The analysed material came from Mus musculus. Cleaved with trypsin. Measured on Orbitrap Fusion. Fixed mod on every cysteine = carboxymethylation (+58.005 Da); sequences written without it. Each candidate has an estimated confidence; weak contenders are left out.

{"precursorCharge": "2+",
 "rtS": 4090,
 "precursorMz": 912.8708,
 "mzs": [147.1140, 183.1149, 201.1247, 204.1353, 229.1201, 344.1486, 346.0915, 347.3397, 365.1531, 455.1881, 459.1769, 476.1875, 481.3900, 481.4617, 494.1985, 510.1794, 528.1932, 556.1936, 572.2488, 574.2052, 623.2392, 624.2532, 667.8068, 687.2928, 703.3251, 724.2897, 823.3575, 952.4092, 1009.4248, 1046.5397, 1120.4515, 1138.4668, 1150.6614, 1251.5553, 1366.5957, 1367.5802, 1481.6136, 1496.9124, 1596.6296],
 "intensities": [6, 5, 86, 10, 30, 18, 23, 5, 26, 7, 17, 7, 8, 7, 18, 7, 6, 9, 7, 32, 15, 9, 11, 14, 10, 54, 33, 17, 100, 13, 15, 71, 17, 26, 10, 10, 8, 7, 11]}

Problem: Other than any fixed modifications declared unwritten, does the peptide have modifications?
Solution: No modifications to list.

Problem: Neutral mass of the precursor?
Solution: Subtract 1.00728 from the m/z and multiply the result by 2: 1823.727 Da.

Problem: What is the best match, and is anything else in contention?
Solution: DIDDDLEGEVTEECGK, probability 99%

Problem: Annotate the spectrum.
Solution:
m/z 147.1140: y(1)
m/z 201.1247: a(2)
m/z 204.1353: y(2)
m/z 229.1201: b(2)
m/z 344.1486: b(3)
m/z 346.0915: internal DDD
m/z 365.1531: y(3)
m/z 459.1769: b(4)
m/z 476.1875: y(4)-18
m/z 494.1985: y(4)
m/z 556.1936: b(5)-18
m/z 574.2052: b(5)
m/z 623.2392: y(5)
m/z 687.2928: b(6)
m/z 724.2897: y(6)
m/z 823.3575: y(7)
m/z 952.4092: y(8)
m/z 1009.4248: y(9)
m/z 1120.4515: y(10)-18
m/z 1138.4668: y(10)
m/z 1251.5553: y(11)
m/z 1366.5957: y(12)
m/z 1481.6136: y(13)
m/z 1596.6296: y(14)

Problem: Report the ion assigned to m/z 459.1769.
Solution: m/z 459.1769 is assigned as b(4), that is, the first 4 residues (DIDD), charge 1+.

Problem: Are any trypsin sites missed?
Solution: Missed cleavages: none.

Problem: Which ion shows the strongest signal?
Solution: m/z 1009.4248 is assigned as y(9), that is, the last 9 residues (GEVTEECGK), charge 1+.

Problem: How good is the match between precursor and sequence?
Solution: The error is +0.9 ppm relative to the theoretical m/z of 912.8700.